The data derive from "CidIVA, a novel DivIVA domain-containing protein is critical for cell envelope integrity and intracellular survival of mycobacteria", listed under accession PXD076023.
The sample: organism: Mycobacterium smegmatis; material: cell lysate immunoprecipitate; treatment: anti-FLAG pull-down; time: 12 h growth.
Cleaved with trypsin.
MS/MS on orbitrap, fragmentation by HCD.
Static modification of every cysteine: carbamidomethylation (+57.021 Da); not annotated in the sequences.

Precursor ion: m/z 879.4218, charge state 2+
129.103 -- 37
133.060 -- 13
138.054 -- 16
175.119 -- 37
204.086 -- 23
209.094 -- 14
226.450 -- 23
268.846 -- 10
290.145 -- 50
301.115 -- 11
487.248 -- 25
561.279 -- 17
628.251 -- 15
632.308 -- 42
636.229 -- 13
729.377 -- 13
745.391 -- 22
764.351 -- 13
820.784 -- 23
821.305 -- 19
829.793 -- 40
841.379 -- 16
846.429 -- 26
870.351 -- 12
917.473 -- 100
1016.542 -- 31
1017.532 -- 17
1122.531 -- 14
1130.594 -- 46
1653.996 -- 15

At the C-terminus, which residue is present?
That is arginine (R).

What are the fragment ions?
175.119	y1 +R
561.279	y5
632.308	y6 +A
745.391	y7 +I
846.429	y8 +T
917.473	y9 +A
1016.542	y10 +V
1130.594	y11 +N
729.377	y14^2+ +PTE
301.115	b3 +AND
628.251	b6 +PTE
841.379	b8 +NV

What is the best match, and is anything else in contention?
* ANDPTENVATIANNGTR (prob. 99%)